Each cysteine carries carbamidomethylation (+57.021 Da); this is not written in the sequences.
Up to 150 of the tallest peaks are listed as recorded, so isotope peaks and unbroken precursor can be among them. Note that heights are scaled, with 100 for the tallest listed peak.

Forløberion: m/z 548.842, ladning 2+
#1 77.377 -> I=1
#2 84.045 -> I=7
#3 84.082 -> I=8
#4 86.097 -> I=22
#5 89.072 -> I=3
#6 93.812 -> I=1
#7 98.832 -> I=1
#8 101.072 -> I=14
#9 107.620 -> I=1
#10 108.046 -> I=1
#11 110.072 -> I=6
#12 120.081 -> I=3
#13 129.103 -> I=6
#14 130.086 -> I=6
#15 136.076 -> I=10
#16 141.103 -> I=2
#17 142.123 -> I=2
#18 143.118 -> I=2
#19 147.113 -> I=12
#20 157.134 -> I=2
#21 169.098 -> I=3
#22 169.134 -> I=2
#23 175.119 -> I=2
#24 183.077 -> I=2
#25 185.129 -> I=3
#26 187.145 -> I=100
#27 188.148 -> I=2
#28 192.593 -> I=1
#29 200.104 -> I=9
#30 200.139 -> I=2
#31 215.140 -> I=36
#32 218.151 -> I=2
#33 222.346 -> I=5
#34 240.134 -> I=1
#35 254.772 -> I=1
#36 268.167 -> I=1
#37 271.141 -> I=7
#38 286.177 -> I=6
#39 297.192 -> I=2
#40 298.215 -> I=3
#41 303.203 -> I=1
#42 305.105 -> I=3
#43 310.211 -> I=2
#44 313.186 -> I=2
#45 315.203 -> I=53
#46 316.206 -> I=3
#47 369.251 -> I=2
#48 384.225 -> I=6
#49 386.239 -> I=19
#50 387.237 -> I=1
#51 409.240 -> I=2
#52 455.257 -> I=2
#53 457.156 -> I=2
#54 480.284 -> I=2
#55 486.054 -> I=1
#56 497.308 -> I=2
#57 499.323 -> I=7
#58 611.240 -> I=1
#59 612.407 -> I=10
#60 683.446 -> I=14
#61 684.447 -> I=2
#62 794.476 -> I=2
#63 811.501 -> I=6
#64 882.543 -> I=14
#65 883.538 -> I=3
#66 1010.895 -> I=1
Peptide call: TLAQALLAPAK
P(correct): 99%
Chemical formula: C50H89N13O14
Calculated mass: 1095.6652 Da
Protein: 6-phosphogluconolactonase (SMACR_00174, A0A8S8ZIU3)
Taxon: Sordaria macrospora
Measured neutral mass: 1095.669 Da
Identified fragments: 84.045 = Imm-Q-NH3; 84.082 = Imm-K-NH3; 86.097 = Imm-L/I; 101.072 = Imm-Q; 129.103 = y(1)-H2O+; 130.086 = y(1)-NH3+; 141.103 = int AP-CO; 147.113 = y(1)+; 157.134 = int LA-CO; 169.098 = int AP; 185.129 = int LA; 187.145 = a(2)+; 188.148 = a(2)+ isotope; 200.104 = int AQ; 200.139 = y(2)-H2O+; 215.140 = b(2)+; 218.151 = y(2)+; 240.134 = int APA; 268.167 = b(3)-H2O+; 271.141 = int AQA; 286.177 = b(3)+; 297.192 = y(3)-H2O+; 298.215 = int ALL; 313.186 = int LAQ; 315.203 = y(3)+; 316.206 = y(3)+ isotope; 369.251 = int ALLA; 384.225 = int LAQA; 386.239 = y(4)+; 499.323 = y(5)+; 612.407 = y(6)+; 683.446 = y(7)+; 684.447 = y(7)+ isotope; 794.476 = y(8)-NH3+; 811.501 = y(8)+; 882.543 = y(9)+

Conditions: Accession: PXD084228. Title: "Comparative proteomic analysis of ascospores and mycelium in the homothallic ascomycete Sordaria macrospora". The sample under study is from Sordaria macrospora. Cleavage enzyme: trypsin. Spectra were acquired by HCD fragmentation; the instrument was Q Exactive HF.